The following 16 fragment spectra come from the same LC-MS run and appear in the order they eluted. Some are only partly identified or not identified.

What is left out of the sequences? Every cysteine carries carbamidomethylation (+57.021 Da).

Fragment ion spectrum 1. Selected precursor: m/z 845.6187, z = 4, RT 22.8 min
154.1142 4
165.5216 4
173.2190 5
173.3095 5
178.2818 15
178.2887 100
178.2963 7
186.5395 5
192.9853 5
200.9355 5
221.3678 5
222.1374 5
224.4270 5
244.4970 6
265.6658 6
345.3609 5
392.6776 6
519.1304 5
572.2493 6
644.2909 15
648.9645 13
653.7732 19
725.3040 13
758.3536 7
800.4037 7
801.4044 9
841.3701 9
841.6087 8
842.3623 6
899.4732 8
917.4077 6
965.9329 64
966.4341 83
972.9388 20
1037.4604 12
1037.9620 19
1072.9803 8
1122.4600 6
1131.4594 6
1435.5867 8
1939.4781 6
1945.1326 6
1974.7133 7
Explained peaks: y7 (800.4037), y8 (899.4732), y16++ (917.4077), y17++ (965.9329), y17+++ (644.2909), y18++ (1037.4604), y19++ (1072.9803), b11++ (653.7732), b12++ (725.3040), y17++ M+1 (966.4341), y18++ M+1 (1037.9620)
Assignment: M[Oxidation]AEENKWTDNAE[Methyl]PTEDSSDYHVTTSQHAR
Probability: 0.35
Could also be: n/a

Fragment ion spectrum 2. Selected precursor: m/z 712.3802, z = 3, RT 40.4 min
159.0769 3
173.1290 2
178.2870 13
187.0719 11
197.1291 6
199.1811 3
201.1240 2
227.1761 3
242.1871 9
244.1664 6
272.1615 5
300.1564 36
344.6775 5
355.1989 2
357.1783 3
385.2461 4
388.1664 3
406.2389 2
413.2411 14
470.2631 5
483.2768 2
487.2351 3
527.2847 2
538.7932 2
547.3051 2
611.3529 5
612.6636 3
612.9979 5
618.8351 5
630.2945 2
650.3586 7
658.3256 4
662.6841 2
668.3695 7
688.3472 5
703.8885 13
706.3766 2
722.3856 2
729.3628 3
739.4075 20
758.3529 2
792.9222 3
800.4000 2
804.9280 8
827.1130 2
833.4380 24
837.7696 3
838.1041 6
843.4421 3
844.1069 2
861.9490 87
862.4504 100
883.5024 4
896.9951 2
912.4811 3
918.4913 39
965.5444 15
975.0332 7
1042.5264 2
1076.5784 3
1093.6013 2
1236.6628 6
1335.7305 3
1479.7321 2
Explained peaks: y2 (244.1664), y6 (611.3529), y9 (965.5444), y9++ (483.2768), y10 (1093.6013), y10++ (547.3051), y11 (1236.6628), y11++ (618.8351), y12 (1335.7305), y12++ (668.3695), y13++ (703.8885), y14++ (739.4075), y15++ (804.9280), y16++ (833.4380), y17++ (861.9490), y18++ (918.4913), y18+++ (612.6636), y19++ (975.0332), y19+++ (650.3586), b2 (187.0719), b3 (300.1564), b4 (413.2411), b5 (470.2631), b6 (527.2847), b7 (658.3256), b8 (729.3628), b9 (800.4000), b11 (1042.5264), y3-NH3 (355.1989), y10-NH3 (1076.5784), y10-NH3++ (538.7932), a2 (159.0769), a3 (272.1615), a4 (385.2461), prec-H2O+++ (706.3766), internal IL-CO (199.1811), internal IL (227.1761), y18+++ M+1 (612.9979), y17++ M+1 (862.4504)
Assignment: GEILGGMAAVE[Methyl]QPEKPAAQPK
Probability: 0.90
Could also be: n/a
Theoretical neutral mass: 2134.1092 Da
Precursor mass error: +4.5 ppm
Bonds covered: 13 of 20
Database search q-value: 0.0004
Protein's organism: Escherichia coli

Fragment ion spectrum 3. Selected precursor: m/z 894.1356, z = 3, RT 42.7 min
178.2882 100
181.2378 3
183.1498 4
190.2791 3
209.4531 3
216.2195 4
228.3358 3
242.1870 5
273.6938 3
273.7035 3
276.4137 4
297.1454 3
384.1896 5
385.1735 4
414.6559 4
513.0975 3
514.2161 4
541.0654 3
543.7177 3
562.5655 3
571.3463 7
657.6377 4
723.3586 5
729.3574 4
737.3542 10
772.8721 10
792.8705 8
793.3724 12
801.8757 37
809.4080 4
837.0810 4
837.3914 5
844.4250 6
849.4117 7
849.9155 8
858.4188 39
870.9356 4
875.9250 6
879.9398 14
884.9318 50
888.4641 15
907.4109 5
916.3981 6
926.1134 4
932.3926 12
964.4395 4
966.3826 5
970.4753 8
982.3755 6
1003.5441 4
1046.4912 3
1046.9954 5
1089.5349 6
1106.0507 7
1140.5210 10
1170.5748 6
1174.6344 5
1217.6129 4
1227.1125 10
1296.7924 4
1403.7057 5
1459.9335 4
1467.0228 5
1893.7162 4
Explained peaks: y11 (1174.6344), y13 (1403.7057), y18++ (970.4753), y21++ (1106.0507), y22++ (1170.5748), y23++ (1227.1125), b20++ (1046.9954), prec-NH3+++ (888.4641)
Assignment: KVLESAIANAE[Methyl]HNDGADIDDLKVTK
Probability: 0.25
Could also be: KVLE[Methyl]SAIANAEHNDGADIDDLKVTK [0.05]

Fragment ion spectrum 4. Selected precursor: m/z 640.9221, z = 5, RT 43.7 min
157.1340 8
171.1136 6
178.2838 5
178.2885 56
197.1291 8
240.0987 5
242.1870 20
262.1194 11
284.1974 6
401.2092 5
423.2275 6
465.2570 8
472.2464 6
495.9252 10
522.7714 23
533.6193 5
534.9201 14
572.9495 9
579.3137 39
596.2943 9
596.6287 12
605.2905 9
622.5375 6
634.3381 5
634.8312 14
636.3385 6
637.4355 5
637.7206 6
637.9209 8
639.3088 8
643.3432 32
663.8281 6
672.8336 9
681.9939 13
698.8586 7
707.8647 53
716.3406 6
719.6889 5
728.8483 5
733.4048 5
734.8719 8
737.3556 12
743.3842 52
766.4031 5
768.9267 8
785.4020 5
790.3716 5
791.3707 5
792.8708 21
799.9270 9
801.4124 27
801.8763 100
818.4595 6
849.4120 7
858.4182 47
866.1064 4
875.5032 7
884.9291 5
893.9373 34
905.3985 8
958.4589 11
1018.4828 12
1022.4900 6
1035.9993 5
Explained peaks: no assignments
Assignment: no peptide assigned

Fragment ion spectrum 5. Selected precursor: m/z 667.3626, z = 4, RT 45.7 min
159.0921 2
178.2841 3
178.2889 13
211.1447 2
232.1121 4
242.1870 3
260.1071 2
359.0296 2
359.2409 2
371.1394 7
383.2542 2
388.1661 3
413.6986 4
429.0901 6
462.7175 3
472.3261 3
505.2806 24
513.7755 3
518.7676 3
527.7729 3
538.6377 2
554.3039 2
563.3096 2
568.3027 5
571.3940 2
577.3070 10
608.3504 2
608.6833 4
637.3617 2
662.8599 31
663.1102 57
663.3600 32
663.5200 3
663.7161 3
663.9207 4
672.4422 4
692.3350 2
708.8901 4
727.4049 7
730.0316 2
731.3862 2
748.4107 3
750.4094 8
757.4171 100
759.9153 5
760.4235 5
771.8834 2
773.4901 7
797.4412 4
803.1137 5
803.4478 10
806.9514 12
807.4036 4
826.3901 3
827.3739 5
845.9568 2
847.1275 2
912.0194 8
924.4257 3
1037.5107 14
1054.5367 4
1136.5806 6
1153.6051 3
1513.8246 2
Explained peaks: no assignments
Assignment: unknown

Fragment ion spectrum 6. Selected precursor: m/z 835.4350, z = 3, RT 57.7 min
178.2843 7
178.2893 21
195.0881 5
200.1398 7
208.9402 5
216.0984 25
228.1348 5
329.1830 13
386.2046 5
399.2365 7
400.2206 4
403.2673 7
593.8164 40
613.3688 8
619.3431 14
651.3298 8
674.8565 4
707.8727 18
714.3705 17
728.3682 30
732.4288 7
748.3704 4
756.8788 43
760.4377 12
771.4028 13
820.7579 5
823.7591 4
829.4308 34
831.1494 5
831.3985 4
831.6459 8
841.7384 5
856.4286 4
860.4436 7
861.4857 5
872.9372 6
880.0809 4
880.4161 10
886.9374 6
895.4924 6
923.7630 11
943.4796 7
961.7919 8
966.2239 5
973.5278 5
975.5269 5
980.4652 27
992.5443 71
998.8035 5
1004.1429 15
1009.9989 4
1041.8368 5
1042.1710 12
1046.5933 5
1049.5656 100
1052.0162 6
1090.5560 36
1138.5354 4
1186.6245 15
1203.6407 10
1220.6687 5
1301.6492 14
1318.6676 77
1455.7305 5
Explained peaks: y5 (619.3431), y6 (732.4288), y7 (895.4924), y8 (992.5443), y9 (1049.5656), y10 (1186.6245), y10++ (593.8164), y11 (1301.6492), y11++ (651.3298), y12++ (707.8727), y15++ (872.9372), b3 (399.2365), b5 (613.3688), b6 (760.4377), b7 (861.4857), b8 (975.5269), b9 (1090.5560), b10 (1203.6407), b11 (1318.6676), b12 (1455.7305), b12++ (728.3682), b13++ (756.8788), b15++ (886.9374), b16++ (943.4796), b13-NH3++ (748.3704), prec-H2O+++ (829.4308), internal HG (195.0881), internal TN (216.0984)
Assignment: RIETLFTNDLDHGPYISE[Methyl]TLR
Probability: 0.50
Could also be: RIETLFTNDLDHGPYISETLR[Methyl] [0.40]
Protein's organism: Escherichia coli

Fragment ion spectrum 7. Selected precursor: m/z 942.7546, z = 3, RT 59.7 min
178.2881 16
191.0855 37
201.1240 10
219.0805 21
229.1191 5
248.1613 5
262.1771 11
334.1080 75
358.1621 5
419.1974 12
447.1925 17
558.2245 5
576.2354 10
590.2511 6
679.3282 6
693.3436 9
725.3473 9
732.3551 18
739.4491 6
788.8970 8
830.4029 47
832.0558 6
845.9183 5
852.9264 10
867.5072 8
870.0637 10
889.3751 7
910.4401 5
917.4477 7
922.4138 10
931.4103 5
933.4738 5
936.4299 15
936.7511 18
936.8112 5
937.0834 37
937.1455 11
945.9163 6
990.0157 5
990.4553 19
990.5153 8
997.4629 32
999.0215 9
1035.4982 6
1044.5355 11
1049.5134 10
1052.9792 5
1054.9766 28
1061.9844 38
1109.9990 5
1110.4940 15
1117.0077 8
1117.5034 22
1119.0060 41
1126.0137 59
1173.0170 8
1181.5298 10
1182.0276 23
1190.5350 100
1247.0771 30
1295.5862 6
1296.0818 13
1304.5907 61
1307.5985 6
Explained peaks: y2 (248.1613), y6 (679.3282), y8 (936.4299), y9 (1049.5134), y11 (1307.5985), y12++ (732.3551), y13++ (788.8970), y14++ (852.9264), y15++ (917.4477), y16++ (997.4629), y17++ (1061.9844), y18++ (1126.0137), y19++ (1190.5350), y20++ (1247.0771), y21++ (1304.5907), y21+++ (870.0637), b2 (219.0805), b3 (334.1080), b4 (447.1925), b5 (576.2354), b14++ (889.3751), b15++ (945.9163), y17-H2O++ (1052.9792), y18-H2O++ (1117.0077), y18-NH3++ (1117.5034), y19-H2O++ (1181.5298), y21-H2O++ (1295.5862), y21-NH3++ (1296.0818), b5-H2O (558.2245), b19-H2O++ (1173.0170), a2 (191.0855), a4 (419.1974), prec-H2O+++ (936.7511), prec-NH3+++ (937.0834), internal DL-CO (201.1240), internal DL (229.1191), internal DLE (358.1621), y19-H2O++ M+1 (1182.0276)
Assignment: SMDLEQECEQLREELNE[Methyl]TNSETK
Probability: 0.45
Could also be: SMDLEQECEQLREELNETNSE[Methyl]TK [0.40]
Protein's organism: Escherichia coli

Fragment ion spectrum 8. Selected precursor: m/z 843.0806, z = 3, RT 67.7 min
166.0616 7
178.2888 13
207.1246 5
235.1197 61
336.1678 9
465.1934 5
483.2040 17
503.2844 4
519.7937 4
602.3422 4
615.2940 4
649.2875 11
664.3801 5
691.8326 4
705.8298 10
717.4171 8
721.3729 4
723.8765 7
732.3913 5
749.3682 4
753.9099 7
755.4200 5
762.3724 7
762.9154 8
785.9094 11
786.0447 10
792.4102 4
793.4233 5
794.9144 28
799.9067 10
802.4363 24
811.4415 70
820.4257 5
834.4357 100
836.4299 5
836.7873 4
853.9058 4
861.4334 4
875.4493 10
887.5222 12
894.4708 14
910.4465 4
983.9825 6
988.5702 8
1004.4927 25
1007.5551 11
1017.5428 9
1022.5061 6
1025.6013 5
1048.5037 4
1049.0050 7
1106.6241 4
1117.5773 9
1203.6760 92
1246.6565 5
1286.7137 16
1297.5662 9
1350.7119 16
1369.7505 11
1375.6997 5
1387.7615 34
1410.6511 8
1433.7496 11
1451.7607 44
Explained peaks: y7 (732.3913), y8 (875.4493), y9 (1004.4927), y10 (1117.5773), b7 (836.4299), b8 (1022.5061), b10 (1297.5662), b10++ (649.2875), b11 (1410.6511), b11++ (705.8298), b12++ (762.3724), b17++ (1048.5037), b17++ M+1 (1049.0050)
Assignment: NTLLHEQWCDLLEE[Methyl]NSVDAVK
Probability: 0.20
Could also be: NTLLHEQWCDLLE[Methyl]ENSVDAVK [0.20]

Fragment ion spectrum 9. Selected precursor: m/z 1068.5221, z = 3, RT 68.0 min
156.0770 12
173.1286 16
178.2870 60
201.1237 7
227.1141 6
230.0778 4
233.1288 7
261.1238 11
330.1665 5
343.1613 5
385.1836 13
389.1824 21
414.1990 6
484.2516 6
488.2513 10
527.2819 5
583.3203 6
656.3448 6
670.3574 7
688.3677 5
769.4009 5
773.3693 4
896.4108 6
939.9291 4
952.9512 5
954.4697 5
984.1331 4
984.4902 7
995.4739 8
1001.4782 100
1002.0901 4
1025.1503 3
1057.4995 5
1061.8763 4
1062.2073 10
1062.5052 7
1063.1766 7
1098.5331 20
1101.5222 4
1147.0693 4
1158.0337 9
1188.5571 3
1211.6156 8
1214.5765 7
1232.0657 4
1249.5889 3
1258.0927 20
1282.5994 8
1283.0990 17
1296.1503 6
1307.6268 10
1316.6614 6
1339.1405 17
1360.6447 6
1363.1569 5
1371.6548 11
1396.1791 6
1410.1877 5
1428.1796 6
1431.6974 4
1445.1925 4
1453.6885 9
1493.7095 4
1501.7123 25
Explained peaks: y10 (1316.6614), y19++ (1188.5571), y20++ (1232.0657), y21++ (1282.5994), y22++ (1339.1405), y24+++ (954.4697), b2 (230.0778), b3 (343.1613), b4 (414.1990), b5 (527.2819), y21++ M+1 (1283.0990)
Assignment: NN[Deamidated]IAIITSYNDMLSAHQPYEHYPEIIR
Probability: 0.55
Could also be: N[Deamidated]NIAIITSYNDMLSAHQPYEHYPEIIR [0.35]
Protein's organism: Escherichia coli

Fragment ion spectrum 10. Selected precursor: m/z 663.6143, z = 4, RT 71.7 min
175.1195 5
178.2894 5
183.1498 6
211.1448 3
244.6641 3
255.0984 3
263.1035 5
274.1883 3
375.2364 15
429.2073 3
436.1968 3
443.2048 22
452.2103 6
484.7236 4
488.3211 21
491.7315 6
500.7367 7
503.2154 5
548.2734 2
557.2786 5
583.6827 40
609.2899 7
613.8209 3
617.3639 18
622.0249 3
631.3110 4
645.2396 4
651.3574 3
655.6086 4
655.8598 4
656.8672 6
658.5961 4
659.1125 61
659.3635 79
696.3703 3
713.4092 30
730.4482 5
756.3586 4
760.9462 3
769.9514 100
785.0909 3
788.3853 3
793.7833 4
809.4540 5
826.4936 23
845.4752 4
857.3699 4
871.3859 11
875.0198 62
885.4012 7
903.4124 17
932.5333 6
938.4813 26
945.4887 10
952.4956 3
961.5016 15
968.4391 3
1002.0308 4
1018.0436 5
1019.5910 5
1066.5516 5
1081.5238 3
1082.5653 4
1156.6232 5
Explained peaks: y1 (175.1195), y2 (274.1883), y3 (375.2364), y4 (488.3211), y4++ (244.6641), y5 (617.3639), y6 (730.4482), y7 (845.4752), y10 (1156.6232), y11++ (656.8672), y12++ (713.4092), y13++ (769.9514), y14++ (826.4936), y15++ (875.0198), y15+++ (583.6827), y16++ (932.5333), y16+++ (622.0249), y20+++ (793.7833), b6 (788.3853), b7 (903.4124), b7++ (452.2103), b8++ (500.7367), b9++ (557.2786), b10++ (613.8209), b16++ (961.5016), b17++ (1018.0436), b18++ (1082.5653), y13-H2O++ (760.9462), b2-H2O (255.0984), b7-H2O (885.4012), b7-H2O++ (443.2048), b8-H2O++ (491.7315), b9-H2O++ (548.2734), b16-H2O++ (952.4956), prec-H2O++++ (659.1125), prec-NH3++++ (659.3635), internal PI-CO (183.1498), internal PI (211.1448), internal FD (263.1035), internal PE[Methyl]FD (503.2154)
Assignment: E[Methyl]EKPE[Methyl]FDPILLRPVDDLELTVR
Probability: 0.25
Could also be: EE[Methyl]KPE[Methyl]FDPILLRPVDDLELTVR [0.25]; E[Methyl]EKPEFD[Methyl]PILLRPVDDLELTVR [0.10]; EE[Methyl]KPEFD[Methyl]PILLRPVDDLELTVR [0.10]

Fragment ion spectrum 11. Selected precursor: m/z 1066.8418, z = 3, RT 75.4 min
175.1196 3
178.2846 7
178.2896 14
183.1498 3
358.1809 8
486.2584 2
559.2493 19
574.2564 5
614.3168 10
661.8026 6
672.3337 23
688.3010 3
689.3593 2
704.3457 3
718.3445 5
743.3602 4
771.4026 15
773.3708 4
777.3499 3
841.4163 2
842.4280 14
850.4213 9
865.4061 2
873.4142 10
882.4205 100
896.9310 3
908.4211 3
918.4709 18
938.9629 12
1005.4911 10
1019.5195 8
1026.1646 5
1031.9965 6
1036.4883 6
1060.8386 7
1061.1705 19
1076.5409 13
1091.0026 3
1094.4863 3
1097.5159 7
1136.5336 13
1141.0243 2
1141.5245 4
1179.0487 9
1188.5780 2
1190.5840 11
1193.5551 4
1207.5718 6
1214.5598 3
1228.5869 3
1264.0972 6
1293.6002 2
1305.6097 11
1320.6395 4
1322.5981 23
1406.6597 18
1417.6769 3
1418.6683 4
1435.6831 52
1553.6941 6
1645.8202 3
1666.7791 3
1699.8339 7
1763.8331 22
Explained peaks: y1 (175.1196), y5 (559.2493), y6 (672.3337), y7 (771.4026), y8 (918.4709), y9 (1019.5195), y10 (1076.5409), y11 (1190.5840), y12 (1305.6097), y13 (1406.6597), y14 (1553.6941), y14++ (777.3499), y15 (1666.7791), y16 (1763.8331), y16++ (882.4205), y17++ (938.9629), y19++ (1031.9965), y20++ (1097.5159), y21++ (1179.0487), y22++ (1228.5869), b4 (486.2584), b5 (614.3168), b6 (743.3602), b7 (842.4280), b8 (1005.4911), b9 (1136.5336), b10 (1193.5551), b11 (1322.5981), b11++ (661.8026), b12 (1435.6831), b12++ (718.3445), b14 (1645.8202), b15++ (896.9310), b20++ (1141.0243), b21++ (1214.5598), b22++ (1264.0972), b23++ (1320.6395), y16-CH4SO (1699.8339), y16-CH4SO++ (850.4213), y16-H2O++ (873.4142), b12-H2O (1417.6769), b12-NH3 (1418.6683), prec-H2O+++ (1060.8386), prec-NH3+++ (1061.1705), internal PLM[Oxidation] (358.1809), internal PLM[Oxidation]TD (574.2564), internal PLM[Oxidation]TDN (688.3010), b20++ M+1 (1141.5245)
Assignment: DIKEQEVYMGEIPLM[Oxidation]TDNGTFVIN[Ammonia-loss]GTER
Probability: 0.70
Could also be: n/a

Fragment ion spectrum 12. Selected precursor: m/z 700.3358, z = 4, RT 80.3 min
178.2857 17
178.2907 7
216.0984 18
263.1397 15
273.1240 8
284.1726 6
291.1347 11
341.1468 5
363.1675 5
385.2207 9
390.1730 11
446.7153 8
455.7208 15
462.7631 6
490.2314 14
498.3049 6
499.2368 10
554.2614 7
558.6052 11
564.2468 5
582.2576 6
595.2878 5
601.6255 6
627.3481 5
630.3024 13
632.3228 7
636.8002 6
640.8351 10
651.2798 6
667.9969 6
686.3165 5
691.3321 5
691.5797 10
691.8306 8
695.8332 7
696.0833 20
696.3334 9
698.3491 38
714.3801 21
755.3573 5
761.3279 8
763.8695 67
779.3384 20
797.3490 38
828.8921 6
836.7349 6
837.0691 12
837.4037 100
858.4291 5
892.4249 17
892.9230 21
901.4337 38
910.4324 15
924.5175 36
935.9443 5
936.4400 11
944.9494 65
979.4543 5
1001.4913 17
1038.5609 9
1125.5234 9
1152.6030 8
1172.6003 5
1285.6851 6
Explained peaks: y2 (284.1726), y3 (385.2207), y4 (498.3049), y5 (627.3481), y6 (714.3801), y8 (924.5175), y8++ (462.7631), y9 (1038.5609), y10 (1152.6030), y11++ (640.8351), y12++ (698.3491), y13++ (763.8695), y14++ (837.4037), y14+++ (558.6052), y15++ (901.4337), y16++ (944.9494), y16+++ (630.3024), y17++ (1001.4913), y17+++ (667.9969), y22+++ (836.7349), b2 (291.1347), b5 (582.2576), b7 (797.3490), b8 (910.4324), b10 (1125.5234), y11-NH3++ (632.3228), y13-NH3++ (755.3573), y14-NH3++ (828.8921), y15-NH3++ (892.9230), y16-H2O++ (935.9443), y16-NH3++ (936.4400), b2-H2O (273.1240), b5-H2O (564.2468), b6-H2O (651.2798), b7-H2O (779.3384), b8-H2O (892.4249), b9-H2O (979.4543), a2 (263.1397), a5 (554.2614), prec-H2O++++ (695.8332), prec-NH3++++ (696.0833), internal SQ (216.0984), internal SQF (363.1675), prec-NH3++++ M+1 (696.3334), y22+++ M+1 (837.0691)
Assignment: E[Methyl]FFGSSQLSQFMDQNNPLSEITHK
Probability: 0.90
Could also be: n/a
Theoretical neutral mass: 2797.3017 Da
Precursor mass error: +4.4 ppm
Bonds covered: 17 of 23
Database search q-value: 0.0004
Protein's organism: Escherichia coli

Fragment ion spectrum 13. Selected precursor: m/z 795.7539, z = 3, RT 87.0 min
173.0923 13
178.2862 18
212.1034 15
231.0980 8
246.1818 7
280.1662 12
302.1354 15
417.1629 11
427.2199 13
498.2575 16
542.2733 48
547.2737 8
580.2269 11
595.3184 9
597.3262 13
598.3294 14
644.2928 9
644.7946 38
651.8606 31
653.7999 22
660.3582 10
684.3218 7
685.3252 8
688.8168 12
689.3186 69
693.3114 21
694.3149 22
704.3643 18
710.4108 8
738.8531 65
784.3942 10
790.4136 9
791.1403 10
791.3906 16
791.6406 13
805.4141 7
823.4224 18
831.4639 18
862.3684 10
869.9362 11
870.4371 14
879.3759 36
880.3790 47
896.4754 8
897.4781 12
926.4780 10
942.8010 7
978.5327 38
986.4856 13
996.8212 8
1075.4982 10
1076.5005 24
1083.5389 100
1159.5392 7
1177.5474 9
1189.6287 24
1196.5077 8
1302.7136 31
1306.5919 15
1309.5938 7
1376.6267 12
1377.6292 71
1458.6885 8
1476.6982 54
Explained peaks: no assignments
Assignment: not identified

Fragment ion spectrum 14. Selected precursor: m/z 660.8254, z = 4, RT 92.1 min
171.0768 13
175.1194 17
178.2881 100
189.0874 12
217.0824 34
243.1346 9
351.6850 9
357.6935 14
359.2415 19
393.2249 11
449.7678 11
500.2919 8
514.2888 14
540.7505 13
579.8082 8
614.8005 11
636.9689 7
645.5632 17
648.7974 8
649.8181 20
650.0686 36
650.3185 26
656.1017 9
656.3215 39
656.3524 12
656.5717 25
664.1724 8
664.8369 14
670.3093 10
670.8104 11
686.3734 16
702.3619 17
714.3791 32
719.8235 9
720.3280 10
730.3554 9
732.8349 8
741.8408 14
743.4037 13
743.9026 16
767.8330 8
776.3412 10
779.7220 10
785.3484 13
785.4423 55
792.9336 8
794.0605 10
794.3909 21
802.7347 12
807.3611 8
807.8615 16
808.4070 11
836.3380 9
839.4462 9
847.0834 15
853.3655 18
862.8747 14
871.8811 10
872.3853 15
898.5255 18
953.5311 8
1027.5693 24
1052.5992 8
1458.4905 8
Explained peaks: y1 (175.1194), y3 (359.2415), y6 (714.3791), y6++ (357.6935), y14++ (807.3611), y15++ (871.8811), y22+++ (847.0834), b2 (217.0824), b6 (686.3734), b7 (785.4423), b7++ (393.2249), b8 (898.5255), b8++ (449.7678), b9 (1027.5693), b9++ (514.2888), y12-NH3++ (649.8181), y15-H2O++ (862.8747), a2 (189.0874), prec-H2O++++ (656.3215), prec-NH3++++ (656.5717), y12-NH3++ M+1 (650.3185), y15++ M+1 (872.3853)
Assignment: TDLDKLVIEM[Oxidation]ETNGTIDPEEAIR with a sodium ion in place of a proton (+21.982 Da); the site is not settled
Probability: 0.40
Could also be: n/a

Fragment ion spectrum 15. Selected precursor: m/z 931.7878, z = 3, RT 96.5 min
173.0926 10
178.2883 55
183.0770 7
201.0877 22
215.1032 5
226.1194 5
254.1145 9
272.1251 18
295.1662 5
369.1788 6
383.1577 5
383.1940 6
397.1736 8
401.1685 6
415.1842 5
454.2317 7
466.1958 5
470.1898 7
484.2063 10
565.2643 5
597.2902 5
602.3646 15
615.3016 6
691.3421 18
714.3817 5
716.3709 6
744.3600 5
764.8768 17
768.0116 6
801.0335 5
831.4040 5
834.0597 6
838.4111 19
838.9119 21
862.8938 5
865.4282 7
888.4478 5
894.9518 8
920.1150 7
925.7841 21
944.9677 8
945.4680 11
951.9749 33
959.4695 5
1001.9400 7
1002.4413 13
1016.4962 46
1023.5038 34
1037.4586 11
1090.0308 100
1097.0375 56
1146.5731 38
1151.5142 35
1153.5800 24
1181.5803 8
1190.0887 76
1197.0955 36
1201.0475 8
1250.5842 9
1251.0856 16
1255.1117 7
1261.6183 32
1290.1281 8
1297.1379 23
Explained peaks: no assignments
Assignment: unknown

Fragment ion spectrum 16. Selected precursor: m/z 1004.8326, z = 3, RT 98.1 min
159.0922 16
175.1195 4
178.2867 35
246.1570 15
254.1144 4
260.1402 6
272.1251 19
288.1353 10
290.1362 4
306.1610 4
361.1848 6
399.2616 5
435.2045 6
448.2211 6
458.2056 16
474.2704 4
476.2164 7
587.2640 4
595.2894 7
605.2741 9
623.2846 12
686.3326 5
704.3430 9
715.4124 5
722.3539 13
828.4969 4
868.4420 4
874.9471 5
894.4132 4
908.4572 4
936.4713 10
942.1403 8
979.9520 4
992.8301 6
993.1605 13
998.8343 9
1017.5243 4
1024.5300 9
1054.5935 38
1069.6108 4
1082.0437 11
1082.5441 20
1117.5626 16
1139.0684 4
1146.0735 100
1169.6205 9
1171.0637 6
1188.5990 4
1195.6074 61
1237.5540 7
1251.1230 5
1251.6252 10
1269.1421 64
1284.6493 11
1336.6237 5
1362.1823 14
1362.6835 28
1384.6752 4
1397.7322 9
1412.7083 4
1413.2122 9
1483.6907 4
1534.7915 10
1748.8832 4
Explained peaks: y1 (175.1195), y2 (246.1570), y3 (361.1848), y4 (474.2704), y6 (715.4124), y7 (828.4969), y9 (1054.5935), y10 (1169.6205), y11 (1284.6493), y12 (1397.7322), y13 (1534.7915), y15 (1748.8832), y15++ (874.9471), y17++ (1024.5300), y18++ (1082.0437), y19++ (1117.5626), y20++ (1146.0735), y21++ (1195.6074), y22++ (1269.1421), y23++ (1362.1823), y23+++ (908.4572), y24++ (1412.7083), y24+++ (942.1403), b3 (290.1362), b4 (476.2164), b5 (623.2846), b6 (722.3539), b17++ (979.9520), b3-H2O (272.1251), b4-H2O (458.2056), b5-H2O (605.2741), b6-H2O (704.3430), a4 (448.2211), a5 (595.2894), prec-H2O+++ (998.8343), internal TW-CO (260.1402), internal TW (288.1353), internal TWF (435.2045), imm. W (159.0922), y18++ M+1 (1082.5441), y23++ M+1 (1362.6835), y24++ M+1 (1413.2122)
Assignment: STTWFVGADWLAE[Methyl]HIDDPEIQIIDAR
Probability: 0.85
Could also be: n/a
Theoretical neutral mass: 3011.4665 Da
Precursor mass error: +3.1 ppm
Bonds covered: 20 of 25
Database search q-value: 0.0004
Protein's organism: Escherichia coli

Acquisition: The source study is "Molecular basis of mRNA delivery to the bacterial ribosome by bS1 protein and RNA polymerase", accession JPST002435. organism=Escherichia coli. Recorded for this sample: fraction: peptide SEC fraction 7. The proteins had been digested by trypsin. Instrument: Orbitrap Fusion Lumos, HCD.